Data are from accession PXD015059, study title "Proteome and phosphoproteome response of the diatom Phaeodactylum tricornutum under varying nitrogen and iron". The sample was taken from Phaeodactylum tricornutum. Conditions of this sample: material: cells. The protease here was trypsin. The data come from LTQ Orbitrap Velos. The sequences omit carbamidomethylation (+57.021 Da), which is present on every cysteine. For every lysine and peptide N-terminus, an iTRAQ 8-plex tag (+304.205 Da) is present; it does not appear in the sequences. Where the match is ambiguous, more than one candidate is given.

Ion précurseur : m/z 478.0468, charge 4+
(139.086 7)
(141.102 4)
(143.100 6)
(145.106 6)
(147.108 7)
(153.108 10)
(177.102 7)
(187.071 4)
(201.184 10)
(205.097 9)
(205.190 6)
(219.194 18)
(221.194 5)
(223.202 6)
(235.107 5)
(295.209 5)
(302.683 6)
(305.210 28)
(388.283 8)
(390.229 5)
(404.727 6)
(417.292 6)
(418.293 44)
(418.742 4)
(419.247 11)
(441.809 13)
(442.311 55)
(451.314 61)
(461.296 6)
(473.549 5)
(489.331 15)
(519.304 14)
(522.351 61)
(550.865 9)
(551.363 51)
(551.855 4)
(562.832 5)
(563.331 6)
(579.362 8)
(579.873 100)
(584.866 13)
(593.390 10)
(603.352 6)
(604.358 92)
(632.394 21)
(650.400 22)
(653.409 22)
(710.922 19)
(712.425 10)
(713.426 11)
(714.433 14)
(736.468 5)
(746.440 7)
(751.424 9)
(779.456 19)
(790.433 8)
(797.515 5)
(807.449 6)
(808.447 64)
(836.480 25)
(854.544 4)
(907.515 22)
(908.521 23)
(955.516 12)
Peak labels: 579.873 [y5++]; 604.358 [b3]; 808.447 [b5]; 451.314 [y1]; 442.311 [y2++]; 551.363 [y4++]; 418.293 [b1]; 305.210 [intact tag]; 653.409 [y6++]; 710.922 [y7++]; 489.331 [b2]; 955.516 [b6]; 205.097 [FG internal]; 751.424 [b4]; 790.433 [b5-H2O]; 177.102 [FG-CO internal]; 746.440 [y8++]; 295.209 [y2+++]; 187.071 [AD internal]
Peptide: IADFGFAKK (99%)
Calculated monoisotopic mass: 1908.1601 Da
Bond coverage: 8 of 8
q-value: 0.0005
Protein match: non-specific serine/threonine protein kinase (PTTT1_LOCUS46726, A0A8J9X970)
Order taken from the database: none